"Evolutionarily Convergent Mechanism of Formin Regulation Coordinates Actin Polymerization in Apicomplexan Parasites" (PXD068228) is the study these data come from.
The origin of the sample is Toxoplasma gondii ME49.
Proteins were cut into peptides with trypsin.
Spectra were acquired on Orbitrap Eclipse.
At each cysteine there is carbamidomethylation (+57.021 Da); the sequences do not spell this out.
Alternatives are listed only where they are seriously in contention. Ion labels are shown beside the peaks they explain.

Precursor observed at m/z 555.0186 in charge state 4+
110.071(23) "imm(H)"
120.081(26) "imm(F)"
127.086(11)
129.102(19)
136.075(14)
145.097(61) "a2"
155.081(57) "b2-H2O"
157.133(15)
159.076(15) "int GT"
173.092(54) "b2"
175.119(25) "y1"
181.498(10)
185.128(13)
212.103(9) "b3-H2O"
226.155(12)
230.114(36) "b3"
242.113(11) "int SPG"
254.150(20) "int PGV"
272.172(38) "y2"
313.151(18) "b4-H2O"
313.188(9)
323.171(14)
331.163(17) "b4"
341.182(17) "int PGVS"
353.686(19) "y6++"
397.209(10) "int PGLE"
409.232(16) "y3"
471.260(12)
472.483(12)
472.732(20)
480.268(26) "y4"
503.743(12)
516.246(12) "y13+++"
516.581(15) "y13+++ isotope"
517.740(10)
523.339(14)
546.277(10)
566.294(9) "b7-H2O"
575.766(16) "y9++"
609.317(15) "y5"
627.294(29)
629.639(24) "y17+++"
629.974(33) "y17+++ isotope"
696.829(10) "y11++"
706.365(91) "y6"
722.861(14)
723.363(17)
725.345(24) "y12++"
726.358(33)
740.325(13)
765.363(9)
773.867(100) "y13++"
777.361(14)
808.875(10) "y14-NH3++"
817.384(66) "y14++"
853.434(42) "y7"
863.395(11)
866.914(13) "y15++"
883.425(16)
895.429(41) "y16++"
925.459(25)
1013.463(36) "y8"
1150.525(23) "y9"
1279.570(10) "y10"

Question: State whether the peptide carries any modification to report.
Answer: None to report.

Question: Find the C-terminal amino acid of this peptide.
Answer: It is arginine (R).

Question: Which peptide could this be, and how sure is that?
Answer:
* TAGTPGVSPGLEHCFPEAHPR	99%

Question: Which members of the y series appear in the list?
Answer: y1, y2, y3, y4, y5, y6, y7, y8, y9, y10, y11, y12, y13, y14, y15, y16 and y17.

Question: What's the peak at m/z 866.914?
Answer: m/z: 866.914 | Ion: y15++ | Description: the last 15 residues (VSPGLEHCFPEAHPR), charge 2+

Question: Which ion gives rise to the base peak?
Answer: The peak at m/z 773.867 belongs to y13++, i.e. the last 13 residues (PGLEHCFPEAHPR), charge 2+.

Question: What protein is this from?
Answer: CPSF A subunit region protein (TGME49_224280, S8GES7), residues 2042 to 2062.